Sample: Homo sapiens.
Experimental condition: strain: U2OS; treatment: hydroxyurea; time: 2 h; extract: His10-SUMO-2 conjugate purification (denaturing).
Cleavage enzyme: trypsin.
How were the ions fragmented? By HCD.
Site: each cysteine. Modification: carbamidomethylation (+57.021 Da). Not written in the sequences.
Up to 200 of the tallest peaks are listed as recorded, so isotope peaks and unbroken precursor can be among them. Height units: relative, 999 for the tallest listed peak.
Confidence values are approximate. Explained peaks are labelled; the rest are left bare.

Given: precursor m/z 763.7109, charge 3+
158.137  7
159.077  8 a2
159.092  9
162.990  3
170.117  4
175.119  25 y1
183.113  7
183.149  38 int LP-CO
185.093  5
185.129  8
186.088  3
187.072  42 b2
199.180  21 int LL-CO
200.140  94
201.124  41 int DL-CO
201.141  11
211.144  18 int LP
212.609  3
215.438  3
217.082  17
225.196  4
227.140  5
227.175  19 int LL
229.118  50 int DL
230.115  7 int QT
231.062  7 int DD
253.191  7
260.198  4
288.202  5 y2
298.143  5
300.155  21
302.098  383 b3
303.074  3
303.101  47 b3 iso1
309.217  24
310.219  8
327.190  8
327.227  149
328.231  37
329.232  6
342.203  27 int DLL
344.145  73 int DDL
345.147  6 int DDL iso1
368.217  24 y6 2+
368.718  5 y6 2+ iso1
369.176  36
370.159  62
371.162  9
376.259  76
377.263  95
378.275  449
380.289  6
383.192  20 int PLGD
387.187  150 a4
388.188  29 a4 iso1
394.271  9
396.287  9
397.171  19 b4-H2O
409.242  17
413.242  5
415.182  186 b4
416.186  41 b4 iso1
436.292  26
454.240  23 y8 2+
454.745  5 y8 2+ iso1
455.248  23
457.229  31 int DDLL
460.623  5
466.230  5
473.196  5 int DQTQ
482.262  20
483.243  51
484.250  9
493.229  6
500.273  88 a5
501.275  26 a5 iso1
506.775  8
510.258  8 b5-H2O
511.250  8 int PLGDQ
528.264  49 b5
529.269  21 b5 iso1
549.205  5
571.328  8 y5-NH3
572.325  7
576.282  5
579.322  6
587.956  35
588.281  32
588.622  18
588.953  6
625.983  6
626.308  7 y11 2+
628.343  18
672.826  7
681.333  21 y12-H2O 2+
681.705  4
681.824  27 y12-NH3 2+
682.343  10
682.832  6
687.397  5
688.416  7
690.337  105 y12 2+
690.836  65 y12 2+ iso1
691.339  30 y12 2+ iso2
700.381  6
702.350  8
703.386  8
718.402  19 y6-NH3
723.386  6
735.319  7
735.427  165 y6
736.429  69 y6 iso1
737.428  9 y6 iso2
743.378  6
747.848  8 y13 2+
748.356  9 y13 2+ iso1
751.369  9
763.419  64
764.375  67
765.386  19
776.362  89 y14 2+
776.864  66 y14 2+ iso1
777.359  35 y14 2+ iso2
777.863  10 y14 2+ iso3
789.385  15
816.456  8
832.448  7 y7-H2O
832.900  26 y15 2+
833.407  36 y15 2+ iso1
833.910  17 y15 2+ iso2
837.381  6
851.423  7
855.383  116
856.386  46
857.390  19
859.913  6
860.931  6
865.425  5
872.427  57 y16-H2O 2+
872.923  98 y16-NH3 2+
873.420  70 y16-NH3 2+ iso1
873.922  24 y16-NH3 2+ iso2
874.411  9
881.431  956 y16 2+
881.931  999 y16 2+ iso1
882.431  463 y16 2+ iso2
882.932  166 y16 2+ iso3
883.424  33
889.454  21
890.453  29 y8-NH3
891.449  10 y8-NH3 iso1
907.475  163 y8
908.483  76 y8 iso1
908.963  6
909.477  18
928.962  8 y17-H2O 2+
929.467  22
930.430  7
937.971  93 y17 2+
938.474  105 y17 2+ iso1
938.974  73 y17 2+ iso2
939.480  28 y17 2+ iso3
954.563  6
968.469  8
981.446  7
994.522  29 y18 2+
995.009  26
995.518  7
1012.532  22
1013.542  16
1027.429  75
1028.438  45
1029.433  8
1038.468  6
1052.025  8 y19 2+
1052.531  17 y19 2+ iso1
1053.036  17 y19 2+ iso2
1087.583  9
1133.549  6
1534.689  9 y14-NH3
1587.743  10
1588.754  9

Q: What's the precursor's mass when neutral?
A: Using (m/z − 1.00728) × 3, the mass is 2288.111 Da.

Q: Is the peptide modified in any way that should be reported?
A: No modification to report.

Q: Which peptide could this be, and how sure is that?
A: ADDLLPLGDQTQDGDFGSRLR (confident)